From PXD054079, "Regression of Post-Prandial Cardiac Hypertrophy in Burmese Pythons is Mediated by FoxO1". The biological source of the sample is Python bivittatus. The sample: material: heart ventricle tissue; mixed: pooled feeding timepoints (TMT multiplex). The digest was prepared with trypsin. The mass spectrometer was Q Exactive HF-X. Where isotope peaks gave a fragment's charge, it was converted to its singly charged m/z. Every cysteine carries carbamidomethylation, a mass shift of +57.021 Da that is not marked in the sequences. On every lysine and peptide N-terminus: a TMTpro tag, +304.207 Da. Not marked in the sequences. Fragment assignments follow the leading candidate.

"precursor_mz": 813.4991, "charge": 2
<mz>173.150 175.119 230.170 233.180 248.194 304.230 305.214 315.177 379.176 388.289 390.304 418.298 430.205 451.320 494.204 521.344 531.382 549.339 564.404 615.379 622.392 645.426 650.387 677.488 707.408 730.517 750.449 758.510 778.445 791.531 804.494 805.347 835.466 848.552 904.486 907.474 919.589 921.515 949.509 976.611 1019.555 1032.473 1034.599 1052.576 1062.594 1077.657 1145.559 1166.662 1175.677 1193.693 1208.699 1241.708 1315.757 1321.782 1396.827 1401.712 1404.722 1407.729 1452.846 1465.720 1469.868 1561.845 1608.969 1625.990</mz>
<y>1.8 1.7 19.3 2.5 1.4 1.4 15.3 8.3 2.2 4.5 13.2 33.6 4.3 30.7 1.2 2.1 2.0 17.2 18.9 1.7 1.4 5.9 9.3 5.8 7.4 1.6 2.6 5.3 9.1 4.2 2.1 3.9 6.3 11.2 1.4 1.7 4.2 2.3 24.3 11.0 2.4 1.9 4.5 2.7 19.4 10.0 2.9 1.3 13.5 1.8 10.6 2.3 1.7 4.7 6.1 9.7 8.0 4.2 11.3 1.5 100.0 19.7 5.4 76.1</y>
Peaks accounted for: {"451.32": "y1", "564.40": "y2", "677.49": "y3", "791.53": "y4", "848.55": "y5", "919.59": "y6", "976.61": "y7", "1077.66": "y8", "1208.70": "y9", "418.30": "b1", "549.34": "b2", "650.39": "b3", "707.41": "b4", "778.45": "b5", "835.47": "b6", "949.51": "b7", "1062.59": "b8", "1175.68": "b9", "390.30": "a1", "521.34": "a2", "622.39": "a3", "750.45": "a5", "921.52": "a7", "1034.60": "a8", "804.49": "precursor-H2O^2+", "1625.99": "precursor", "305.21": "intact tag"}
Candidate: LMTGAGNILK (prob. 99%)
Mods: only the fixed ones | Formula: C60[13C]14H130N14[15N]4O19S | Share of listed intensity explained: 58% | Backbone bonds with an ion: 9 of 9 | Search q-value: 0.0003 | Protein match: Sodium/calcium exchanger 1 (LOC103054185, A0A9F5MW07) | Organism: Python bivittatus | Order not shown by the fragments: none